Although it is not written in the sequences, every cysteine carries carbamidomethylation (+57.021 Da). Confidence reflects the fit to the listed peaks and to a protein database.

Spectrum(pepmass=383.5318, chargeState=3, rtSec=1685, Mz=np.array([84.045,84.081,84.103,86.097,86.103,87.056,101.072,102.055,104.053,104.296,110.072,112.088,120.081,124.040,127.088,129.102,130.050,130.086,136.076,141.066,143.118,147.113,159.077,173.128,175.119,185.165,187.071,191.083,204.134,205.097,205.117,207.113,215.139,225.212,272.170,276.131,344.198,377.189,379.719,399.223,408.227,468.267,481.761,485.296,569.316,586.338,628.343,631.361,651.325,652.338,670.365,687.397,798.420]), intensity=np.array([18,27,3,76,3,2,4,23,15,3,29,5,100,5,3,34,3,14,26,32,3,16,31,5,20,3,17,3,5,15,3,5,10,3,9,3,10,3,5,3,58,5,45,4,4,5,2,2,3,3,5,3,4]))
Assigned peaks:
- y1, 175.119
- y2, 272.170
- y4, 485.296
- y5, 586.338
- y6, 687.397
- y6(2+), 344.198
- y7(2+), 379.719
- y8(2+), 408.227
- y9(2+), 481.761
- b2, 187.071
- y4-17, 468.267
- y5-17, 569.316
- y6-17, 670.365
- y8-17, 798.420
- y8-18(2+), 399.223
- a2, 159.077
- FG internal, 205.097
- immonium E-18, 84.045
- immonium E, 102.055
- immonium R-17, 112.088
- immonium F, 120.081
Candidate: GEFGATTGRPR
Chance of being right: 99%
Modified residues: none; Theoretical neutral mass: 1147.5734 Da; Explained intensity: 52%; Bond coverage: 8 of 10; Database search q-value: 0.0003; Order taken from the database: G1-E2, G8-R9

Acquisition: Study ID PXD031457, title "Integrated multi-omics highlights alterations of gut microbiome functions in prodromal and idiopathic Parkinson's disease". Proteins were cut into peptides with trypsin. Measured on Q Exactive HF.